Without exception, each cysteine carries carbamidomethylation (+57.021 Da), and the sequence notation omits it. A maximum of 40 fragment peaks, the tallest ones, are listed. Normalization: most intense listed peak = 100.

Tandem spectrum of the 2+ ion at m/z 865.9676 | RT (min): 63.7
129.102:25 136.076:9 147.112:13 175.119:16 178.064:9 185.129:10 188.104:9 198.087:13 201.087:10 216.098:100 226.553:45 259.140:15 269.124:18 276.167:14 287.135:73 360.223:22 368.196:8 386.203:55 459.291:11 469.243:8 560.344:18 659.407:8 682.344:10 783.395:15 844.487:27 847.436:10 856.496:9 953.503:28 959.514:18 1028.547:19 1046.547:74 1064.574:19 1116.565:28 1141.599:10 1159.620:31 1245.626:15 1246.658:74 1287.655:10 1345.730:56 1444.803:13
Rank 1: NTAVVSISDGQVTVGGVK
Est. probability: 99%
Next best: nothing close
Elemental formula: C73H127N21O27 | Matched intensity: 70% | Backbone bonds with an ion: 13 of 17 | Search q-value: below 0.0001 | From protein: Flagellin (Ferpe_1849, H9UEF6) | Protein's organism: Fervidobacterium pennivorans | Observed mass: 1729.921 Da | Specificity: one end was not made by the enzyme | Stretches of unproven order: N1-T2, G10-Q11, G15-V17
Identified fragments: 216.098 b2, 1246.658 y13, 1046.547 y11, 287.135 b3, 1345.730 y14, 386.203 b4, 1159.620 y12, 844.487 y9, 129.102 y1-H2O, 360.223 y4, 269.124 b3-H2O, 959.514 y10, 560.344 y6, 259.140 a3, 198.087 b2-H2O, 1444.803 y15, 147.112 y1, 459.291 y5, 188.104 a2, 368.196 b4-H2O, 659.407 y7

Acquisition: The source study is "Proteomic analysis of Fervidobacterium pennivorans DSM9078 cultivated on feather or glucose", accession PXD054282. This one is from Fervidobacterium pennivorans DSM 9078. Sample details: strain: DSM 9078; genome: CP003260. Proteolysis: trypsin. Tandem mass spectra were obtained on Orbitrap Exploris 480.